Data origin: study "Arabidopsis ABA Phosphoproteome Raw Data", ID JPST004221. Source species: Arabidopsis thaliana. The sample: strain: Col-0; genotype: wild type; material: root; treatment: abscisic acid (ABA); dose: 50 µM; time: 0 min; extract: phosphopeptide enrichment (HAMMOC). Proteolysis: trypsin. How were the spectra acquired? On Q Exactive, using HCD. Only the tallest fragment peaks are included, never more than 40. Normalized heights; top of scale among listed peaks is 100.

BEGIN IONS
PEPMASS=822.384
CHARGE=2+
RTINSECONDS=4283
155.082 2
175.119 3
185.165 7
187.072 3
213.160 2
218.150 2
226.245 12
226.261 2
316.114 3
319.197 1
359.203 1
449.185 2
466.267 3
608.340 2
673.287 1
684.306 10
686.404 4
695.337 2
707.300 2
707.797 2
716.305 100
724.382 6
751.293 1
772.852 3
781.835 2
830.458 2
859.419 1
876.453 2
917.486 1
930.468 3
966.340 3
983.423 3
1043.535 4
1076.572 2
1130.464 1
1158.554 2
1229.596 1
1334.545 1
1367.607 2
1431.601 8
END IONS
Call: VIPGFM[Oxidation]C[Carbamidomethyl]QGGDFTAK - 0.99
Formula: C72H110N18O22S2
Theoretical neutral mass: 1642.7483 Da
Intensity explained: 72%
Bonds covered: 9 of 14
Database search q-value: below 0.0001
Protein match: Peptidyl-prolyl cis-trans isomerase CYP18-4 (CYP18-4, Q42406)
Organism: Arabidopsis thaliana
Order not fixed by the main ion series: G4-F5, C7-Q8, G9-D11, A14-K15
Annotation:
218.150,y2
319.197,y3
466.267,y4
695.337,y7
983.423,y9
1130.464,y10
1334.545,y12
1431.601,y13
716.305,y13(2+)
772.852,y14(2+)
213.160,b2
1367.607,y13-64
684.306,y13-64(2+)
707.300,y13-18(2+)
707.797,y13-17(2+)
185.165,a2
155.082,int PG
449.185,int PGFM[Oxidation]